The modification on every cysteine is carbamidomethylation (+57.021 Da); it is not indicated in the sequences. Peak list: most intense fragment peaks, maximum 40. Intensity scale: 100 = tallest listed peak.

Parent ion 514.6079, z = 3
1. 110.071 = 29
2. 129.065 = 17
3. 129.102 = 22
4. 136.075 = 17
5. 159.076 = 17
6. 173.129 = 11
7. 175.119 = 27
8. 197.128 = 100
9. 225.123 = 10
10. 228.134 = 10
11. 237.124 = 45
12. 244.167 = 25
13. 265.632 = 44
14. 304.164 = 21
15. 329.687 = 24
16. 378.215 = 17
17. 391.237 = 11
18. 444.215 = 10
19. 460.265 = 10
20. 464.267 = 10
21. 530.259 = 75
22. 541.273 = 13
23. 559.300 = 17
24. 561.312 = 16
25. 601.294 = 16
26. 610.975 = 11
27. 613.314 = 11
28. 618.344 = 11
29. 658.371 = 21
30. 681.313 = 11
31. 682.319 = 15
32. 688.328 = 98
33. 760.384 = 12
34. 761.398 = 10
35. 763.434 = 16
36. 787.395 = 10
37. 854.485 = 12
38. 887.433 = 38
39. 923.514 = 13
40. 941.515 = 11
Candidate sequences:
1) GGIVHPPPVSAPEER: 99%
Formula: C68H108N20O21 | Matched intensity: 64% | Source protein: MIF4G domain-containing protein (TGME49_254940, S8GIF7) | Precursor neutral mass: 1540.802 Da
Identified fragments:
| m/z | ion |
|---|---|
| 175.119 | y1 |
| 304.164 | y2 |
| 530.259 | y4 |
| 265.632 | y4++ |
| 601.294 | y5 |
| 688.328 | y6 |
| 787.395 | y7 |
| 228.134 | b3 |
| 464.267 | b5 |
| 561.312 | b6 |
| 658.371 | b7 |
| 329.687 | b7++ |
| 378.215 | b8++ |
| 854.485 | b9 |
| 941.515 | b10 |
| 923.514 | b10-H2O |
| 159.076 | internal SA |
| 197.128 | internal PV |
| 391.237 | internal PPPV |
| 110.071 | immonium H |

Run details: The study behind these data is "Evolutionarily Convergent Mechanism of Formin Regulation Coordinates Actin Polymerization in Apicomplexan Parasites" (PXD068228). Sample from Toxoplasma gondii ME49. Conditions of this sample: strain: ME49; extract: in-gel tryptic digest. The proteins underwent trypsin digestion. Instrument used: Orbitrap Eclipse.